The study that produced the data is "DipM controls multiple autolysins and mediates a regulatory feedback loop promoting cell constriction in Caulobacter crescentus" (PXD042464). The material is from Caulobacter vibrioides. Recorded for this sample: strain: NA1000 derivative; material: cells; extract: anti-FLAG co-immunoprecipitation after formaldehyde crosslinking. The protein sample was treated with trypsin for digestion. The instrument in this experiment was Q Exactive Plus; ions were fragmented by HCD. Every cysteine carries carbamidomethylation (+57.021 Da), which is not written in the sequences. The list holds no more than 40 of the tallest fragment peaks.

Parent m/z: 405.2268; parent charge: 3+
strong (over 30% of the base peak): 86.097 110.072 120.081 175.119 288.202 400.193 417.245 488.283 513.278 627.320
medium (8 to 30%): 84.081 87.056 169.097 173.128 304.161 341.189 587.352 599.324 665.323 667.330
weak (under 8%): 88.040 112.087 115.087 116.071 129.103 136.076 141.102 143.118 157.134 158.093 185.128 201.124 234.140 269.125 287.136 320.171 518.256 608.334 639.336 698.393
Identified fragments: 175.119 y1, 304.161 y2, 417.245 y3, 488.283 y4, 587.352 y5, 400.193 b4, 513.278 b5, 627.320 b6, 158.093 y1-NH3, 287.136 y2-NH3, 599.324 a6, 157.134 int. AL-CO, 185.128 int. AL, 86.097 imm. L/I, 87.056 imm. N, 88.040 imm. D, 112.087 imm. R-NH3
Candidates, best first: {"RAGDLNVALER": "99%"}
Modifications: none | Bond coverage: 7 of 10 | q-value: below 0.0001 | Protein's organism: Caulobacter vibrioides | Neutral mass: 1212.659 Da | Order not shown by the fragments: R1-D4